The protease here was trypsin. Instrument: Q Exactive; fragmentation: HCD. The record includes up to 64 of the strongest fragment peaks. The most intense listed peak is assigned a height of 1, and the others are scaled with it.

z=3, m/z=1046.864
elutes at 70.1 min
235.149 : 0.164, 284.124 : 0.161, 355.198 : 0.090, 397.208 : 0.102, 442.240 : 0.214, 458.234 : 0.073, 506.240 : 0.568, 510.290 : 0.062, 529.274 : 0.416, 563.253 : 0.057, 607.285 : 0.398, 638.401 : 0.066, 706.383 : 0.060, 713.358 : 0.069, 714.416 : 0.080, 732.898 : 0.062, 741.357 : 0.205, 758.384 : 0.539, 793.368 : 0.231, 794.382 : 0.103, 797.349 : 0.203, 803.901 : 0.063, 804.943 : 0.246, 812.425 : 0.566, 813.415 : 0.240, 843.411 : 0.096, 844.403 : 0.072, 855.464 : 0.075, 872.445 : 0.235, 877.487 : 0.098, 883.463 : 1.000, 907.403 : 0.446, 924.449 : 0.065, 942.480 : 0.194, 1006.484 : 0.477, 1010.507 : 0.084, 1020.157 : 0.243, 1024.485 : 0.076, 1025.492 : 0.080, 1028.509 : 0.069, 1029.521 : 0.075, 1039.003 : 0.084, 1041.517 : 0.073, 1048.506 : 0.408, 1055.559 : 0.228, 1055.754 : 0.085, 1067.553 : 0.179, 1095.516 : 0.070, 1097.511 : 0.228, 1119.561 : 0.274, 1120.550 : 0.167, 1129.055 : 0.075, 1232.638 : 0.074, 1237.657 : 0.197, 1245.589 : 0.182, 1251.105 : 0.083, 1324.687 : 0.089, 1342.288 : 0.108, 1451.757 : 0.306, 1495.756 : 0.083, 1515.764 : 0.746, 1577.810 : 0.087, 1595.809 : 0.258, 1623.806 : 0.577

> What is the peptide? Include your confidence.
{"TREAAPSVAPSGLSGGGGAPGELIVNWTPM(+15.99)SR": 0.99}

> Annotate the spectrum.
mz,ion
883.463,b9
1515.764,y13
1623.806,b19
506.240,y4
812.425,b8
758.384,y13²⁺
1006.484,y8
907.403,y7
529.274,b5
607.285,y5
1451.757,y13-CH4SO
1119.561,y9
1595.809,a19
813.415,y15-H2O²⁺
793.368,y6
1055.559,y9-CH4SO
442.240,b9²⁺
1237.657,b13
942.480,y8-CH4SO
1067.553,b11
284.124,int(PGE)
397.208,int(PGEL)
843.411,y7-CH4SO
355.198,int(APSV)
1324.687,b14
1010.507,b23²⁺
1495.756,b17
855.464,a9
1232.638,y10
458.234,b4
713.358,b7
803.901,b19-NH3²⁺
510.290,int(PGELI)

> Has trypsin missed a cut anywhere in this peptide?
1 (after R2).

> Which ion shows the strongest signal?
m/z 883.463 is identified as b9, representing the first 9 residues (TREAAPSVA), charge 1+.

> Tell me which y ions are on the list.
y4, y5, y6, y7, y8, y9, y10 and y13.

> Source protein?
Contactin-2 (CNTN2, Q02246, Homo sapiens), residues 705 to 736.